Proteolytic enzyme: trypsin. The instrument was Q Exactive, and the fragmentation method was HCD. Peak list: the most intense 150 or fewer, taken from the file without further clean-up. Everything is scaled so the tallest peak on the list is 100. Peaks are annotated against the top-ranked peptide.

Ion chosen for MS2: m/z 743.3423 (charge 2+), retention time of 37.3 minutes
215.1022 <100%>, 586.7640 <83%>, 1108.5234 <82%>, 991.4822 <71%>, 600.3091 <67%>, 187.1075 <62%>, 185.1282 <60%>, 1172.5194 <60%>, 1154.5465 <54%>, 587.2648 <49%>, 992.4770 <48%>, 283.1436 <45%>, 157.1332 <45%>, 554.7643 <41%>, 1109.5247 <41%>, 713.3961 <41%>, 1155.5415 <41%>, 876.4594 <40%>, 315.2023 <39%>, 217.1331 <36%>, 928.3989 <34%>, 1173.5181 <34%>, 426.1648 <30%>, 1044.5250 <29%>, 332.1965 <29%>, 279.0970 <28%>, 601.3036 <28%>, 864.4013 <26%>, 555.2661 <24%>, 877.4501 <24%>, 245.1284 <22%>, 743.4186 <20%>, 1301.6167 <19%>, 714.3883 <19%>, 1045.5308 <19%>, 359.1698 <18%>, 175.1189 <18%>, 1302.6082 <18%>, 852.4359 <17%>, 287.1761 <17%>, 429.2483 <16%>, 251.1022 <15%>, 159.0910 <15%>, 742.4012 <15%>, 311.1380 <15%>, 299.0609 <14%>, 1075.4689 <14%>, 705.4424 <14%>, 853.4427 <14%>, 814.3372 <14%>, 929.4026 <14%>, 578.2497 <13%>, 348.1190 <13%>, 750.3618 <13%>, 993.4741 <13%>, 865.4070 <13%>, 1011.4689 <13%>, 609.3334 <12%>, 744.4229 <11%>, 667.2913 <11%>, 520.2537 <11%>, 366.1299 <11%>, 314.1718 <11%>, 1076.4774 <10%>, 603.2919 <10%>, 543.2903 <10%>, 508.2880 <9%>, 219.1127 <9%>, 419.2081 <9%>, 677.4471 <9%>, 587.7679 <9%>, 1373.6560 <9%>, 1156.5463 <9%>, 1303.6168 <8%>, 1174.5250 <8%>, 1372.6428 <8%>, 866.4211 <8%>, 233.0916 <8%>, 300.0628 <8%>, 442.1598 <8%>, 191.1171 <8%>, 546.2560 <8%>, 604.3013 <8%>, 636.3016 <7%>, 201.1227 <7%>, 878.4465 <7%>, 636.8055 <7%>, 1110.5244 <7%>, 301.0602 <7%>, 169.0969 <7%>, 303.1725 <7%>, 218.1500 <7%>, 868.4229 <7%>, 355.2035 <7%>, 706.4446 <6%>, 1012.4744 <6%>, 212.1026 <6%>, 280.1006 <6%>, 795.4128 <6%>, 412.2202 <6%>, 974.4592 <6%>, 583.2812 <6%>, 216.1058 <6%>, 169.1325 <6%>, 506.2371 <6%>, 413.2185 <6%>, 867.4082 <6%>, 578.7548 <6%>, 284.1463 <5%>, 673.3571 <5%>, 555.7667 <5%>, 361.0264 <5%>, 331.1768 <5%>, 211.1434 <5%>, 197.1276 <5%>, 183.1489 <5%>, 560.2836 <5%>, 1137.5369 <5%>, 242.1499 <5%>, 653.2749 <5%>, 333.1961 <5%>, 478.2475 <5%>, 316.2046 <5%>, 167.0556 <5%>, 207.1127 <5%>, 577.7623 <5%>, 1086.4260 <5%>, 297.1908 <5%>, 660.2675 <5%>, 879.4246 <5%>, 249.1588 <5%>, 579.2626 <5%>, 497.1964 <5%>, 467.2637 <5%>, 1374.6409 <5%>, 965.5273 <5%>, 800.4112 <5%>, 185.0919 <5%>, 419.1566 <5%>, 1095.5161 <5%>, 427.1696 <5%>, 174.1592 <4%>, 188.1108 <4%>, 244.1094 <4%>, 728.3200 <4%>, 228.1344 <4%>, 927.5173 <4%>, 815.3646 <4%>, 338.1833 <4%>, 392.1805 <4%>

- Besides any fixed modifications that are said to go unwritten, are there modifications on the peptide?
  Yes, the peptide has oxidation on M8 and oxidation on M11.

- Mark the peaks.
  175.1189: y1 | 187.1075: a2 | 188.1108: a2 isotope | 215.1022: b2 | 216.1058: b2 isotope | 314.1718: b3 | 359.1698: internal-PFN | 419.2081: y3 | 506.2371: internal-PFNF | 520.2537: y4 | 554.7643: y9-CH4SO 2+ | 555.2661: y9-CH4SO 2+ isotope | 555.7667: y9-CH4SO 2+ 2nd isotope | 577.7623: y9-H2O 2+ | 578.2497: y9-NH3 2+ | 578.7548: y9-NH3 2+ isotope | 586.7640: y9 2+ | 587.2648: y9 2+ isotope | 587.7679: y9 2+ 2nd isotope | 603.2919: y5-CH4SO | 604.3013: y10-CH4SO 2+ | 636.3016: y10 2+ | 636.8055: y10 2+ isotope | 653.2749: internal-PFNFM[Oxidation] | 667.2913: y5 | 750.3618: y6-CH4SO | 864.4013: y7-CH4SO | 865.4070: y7-CH4SO isotope | 928.3989: y7 | 929.4026: y7 isotope | 1011.4689: y8-CH4SO | 1012.4744: y8-CH4SO isotope | 1075.4689: y8 | 1076.4774: y8 isotope | 1108.5234: y9-CH4SO | 1109.5247: y9-CH4SO isotope | 1110.5244: y9-CH4SO 2nd isotope | 1172.5194: y9 | 1173.5181: y9 isotope | 1174.5250: y9 2nd isotope

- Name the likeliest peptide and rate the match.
    DVVPFNFM[Oxidation]TPM[Oxidation]R [0.90]
Probably co-isolated: LAFYDYIGNNPAK (2+), giving 185.1282: b2 | 218.1500: y2 | 315.2023: y3 | 332.1965: b3 | 429.2483: y4 | 543.2903: y5 | 600.3091: y6 | 713.3961: y7 | 876.4594: y8 | 991.4822: y9 | 1154.5465: y10 | 1301.6167: y11 | 1372.6428: y12